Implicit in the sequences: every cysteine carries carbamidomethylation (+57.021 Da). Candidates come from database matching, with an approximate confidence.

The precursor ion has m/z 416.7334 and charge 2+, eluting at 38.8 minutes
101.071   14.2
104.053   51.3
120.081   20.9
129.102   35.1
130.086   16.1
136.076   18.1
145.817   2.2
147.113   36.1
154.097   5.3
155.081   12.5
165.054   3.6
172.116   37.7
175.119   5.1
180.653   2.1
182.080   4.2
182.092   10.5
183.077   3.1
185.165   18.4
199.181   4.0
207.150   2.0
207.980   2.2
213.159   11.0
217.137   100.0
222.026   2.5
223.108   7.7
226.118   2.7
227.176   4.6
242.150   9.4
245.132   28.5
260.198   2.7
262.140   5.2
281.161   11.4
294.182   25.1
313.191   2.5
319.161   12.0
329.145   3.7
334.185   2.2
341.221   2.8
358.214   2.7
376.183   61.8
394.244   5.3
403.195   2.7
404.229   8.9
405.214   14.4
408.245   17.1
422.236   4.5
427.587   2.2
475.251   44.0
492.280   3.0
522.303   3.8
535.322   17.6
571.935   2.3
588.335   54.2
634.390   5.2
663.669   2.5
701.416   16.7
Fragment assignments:
m/z 104.053: immonium M
m/z 129.102: y1-H2O
m/z 130.086: y1-NH3
m/z 147.113: y1
m/z 185.165: internal-LV-CO
m/z 199.181: internal-LL-CO
m/z 213.159: internal-LV
m/z 217.137: a2
m/z 227.176: internal-LL
m/z 245.132: b2
m/z 262.140: y2
m/z 319.161: y3
m/z 329.145: internal-VGGD
m/z 358.214: b3
m/z 376.183: y4
m/z 475.251: y5
m/z 588.335: y6
m/z 701.416: y7
Shortlist:
1) MLLVGGDK	near certain
PTMs: none | Formula: C36H65N9O11S | Matched intensity: 63% | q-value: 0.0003 | Measured neutral mass: 831.452 Da | Residues whose order the peaks leave open: none

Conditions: organism=Bacillus amyloliquefaciens. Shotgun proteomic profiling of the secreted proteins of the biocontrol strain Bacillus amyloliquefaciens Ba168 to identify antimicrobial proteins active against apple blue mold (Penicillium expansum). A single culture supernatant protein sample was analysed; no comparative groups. Recorded for this sample: strain: Ba168 (CGMCC 6462); material: culture supernatant proteins; medium: inorganic nitrogen medium (glucose, ammonium sulfate); time: 72 h; extract: ammonium sulfate precipitate, tryptic digest. The digest was prepared with trypsin. Mass spectrometer: Q Exactive.